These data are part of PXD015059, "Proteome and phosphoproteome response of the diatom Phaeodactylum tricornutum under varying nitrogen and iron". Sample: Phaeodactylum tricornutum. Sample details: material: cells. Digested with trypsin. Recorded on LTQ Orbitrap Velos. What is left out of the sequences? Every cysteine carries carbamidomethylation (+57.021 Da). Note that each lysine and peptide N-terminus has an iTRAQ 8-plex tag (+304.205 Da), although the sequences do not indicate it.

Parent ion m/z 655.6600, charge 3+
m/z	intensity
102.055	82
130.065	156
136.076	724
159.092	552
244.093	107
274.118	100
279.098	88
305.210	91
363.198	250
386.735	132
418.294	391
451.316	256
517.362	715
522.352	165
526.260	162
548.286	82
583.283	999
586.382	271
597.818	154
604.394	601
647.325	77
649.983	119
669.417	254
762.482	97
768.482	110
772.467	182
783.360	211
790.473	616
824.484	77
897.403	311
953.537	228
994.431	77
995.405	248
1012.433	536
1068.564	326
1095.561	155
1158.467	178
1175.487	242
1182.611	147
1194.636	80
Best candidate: LVSWYDNEAGYSTR [0.99]
Modified residues: only the fixed ones
Formula: C81[13C]7H129N22[15N]O28
Share of listed intensity explained: 83%
Bonds covered: 10 of 13
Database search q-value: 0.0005
Protein: Glyceraldehyde-3-phosphate dehydrogenase (GapC4, Q2TSX2)
Species: Phaeodactylum tricornutum
Labelled peaks: y5+ = 583.28 | imm Y = 136.08 | b2+ = 517.36 | b4+ = 790.47 | b3+ = 604.39 | imm W = 159.09 | y9+ = 1012.43 | b1+ = 418.29 | b6+ = 1068.56 | y8+ = 897.40 | b3-H2O+ = 586.38 | y3+ = 363.20 | y9-NH3+ = 995.41 | y10+ = 1175.49 | b5+ = 953.54 | y7+ = 783.36 | b4-H2O+ = 772.47 | y10-NH3+ = 1158.47 | y4+ = 526.26 | b7+ = 1182.61 | p-NH3+++ = 649.98 | internal-NE = 244.09 | internal-SW = 274.12 | a4+ = 762.48 | whole tag = 305.21 | internal-YD = 279.10 | imm E = 102.06